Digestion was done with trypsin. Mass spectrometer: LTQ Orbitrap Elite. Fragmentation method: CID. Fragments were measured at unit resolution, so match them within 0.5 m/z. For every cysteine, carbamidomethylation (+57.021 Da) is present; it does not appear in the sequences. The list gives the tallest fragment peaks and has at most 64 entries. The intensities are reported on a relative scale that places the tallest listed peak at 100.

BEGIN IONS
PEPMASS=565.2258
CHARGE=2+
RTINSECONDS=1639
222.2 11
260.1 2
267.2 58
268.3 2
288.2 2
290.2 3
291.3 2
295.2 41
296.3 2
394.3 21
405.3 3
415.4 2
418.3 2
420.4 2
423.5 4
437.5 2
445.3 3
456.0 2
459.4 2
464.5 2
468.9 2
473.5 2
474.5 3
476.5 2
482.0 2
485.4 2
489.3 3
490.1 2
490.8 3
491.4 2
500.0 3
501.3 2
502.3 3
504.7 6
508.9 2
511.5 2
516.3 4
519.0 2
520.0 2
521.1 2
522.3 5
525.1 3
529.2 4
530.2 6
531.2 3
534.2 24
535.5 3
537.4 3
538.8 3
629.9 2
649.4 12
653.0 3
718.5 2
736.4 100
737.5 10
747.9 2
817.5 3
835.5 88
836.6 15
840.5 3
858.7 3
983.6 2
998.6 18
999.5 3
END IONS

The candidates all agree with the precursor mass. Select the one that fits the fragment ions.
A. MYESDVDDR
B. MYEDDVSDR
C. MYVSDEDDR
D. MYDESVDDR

Choice C, MYVSDEDDR. b and y ions matched to peaks: 10 for A, 10 for B, 13 for C and 11 for D.

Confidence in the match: almost certain
Fragment assignments: 267.2: a2, 290.2: y2, 295.2: b2, 394.3: b3, 405.3: y3, 418.3: y7 2+, 516.3: y4-H2O, 534.2: y4, 649.4: y5, 736.4: y6, 737.5: y6 isotope, 817.5: y7-H2O, 835.5: y7, 836.6: y7 isotope, 840.5: b7, 998.6: y8, 999.5: y8 isotope